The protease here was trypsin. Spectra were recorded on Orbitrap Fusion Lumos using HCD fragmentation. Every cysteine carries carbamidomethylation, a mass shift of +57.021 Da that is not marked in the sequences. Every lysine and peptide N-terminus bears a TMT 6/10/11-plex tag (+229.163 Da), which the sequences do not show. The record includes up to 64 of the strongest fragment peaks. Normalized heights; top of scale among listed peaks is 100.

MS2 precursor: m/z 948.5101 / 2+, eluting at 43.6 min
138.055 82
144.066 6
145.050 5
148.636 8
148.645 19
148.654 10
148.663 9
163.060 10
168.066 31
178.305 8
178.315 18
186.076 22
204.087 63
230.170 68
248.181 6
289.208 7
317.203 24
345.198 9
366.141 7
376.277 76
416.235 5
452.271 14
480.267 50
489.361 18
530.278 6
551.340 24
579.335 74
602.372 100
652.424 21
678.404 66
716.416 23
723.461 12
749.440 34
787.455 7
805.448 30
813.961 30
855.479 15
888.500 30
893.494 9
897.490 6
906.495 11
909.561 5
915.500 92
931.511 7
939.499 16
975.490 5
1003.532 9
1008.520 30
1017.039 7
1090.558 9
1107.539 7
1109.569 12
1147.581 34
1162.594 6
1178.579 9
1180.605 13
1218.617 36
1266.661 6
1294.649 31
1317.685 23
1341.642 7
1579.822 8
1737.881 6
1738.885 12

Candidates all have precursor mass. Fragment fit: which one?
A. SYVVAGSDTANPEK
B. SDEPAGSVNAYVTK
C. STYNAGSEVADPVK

SYVVAGSDTANPEK, candidate A.

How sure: 0.99
Ions assigned: 230.170 = whole tag, 289.208 = a1, 317.203 = b1, 376.277 = y1, 452.271 = a2, 480.267 = b2, 551.340 = a3, 579.335 = b3, 602.372 = y3, 678.404 = b4, 716.416 = y4, 749.440 = b5, 787.455 = y5, 888.500 = y6, 893.494 = b7, 939.499 = parent-H2O^2, 1003.532 = y7, 1008.520 = b8, 1090.558 = y8, 1109.569 = b9, 1147.581 = y9, 1162.594 = b10-H2O, 1180.605 = b10, 1218.617 = y10, 1266.661 = a11, 1294.649 = b11, 1317.685 = y11, 1579.822 = y13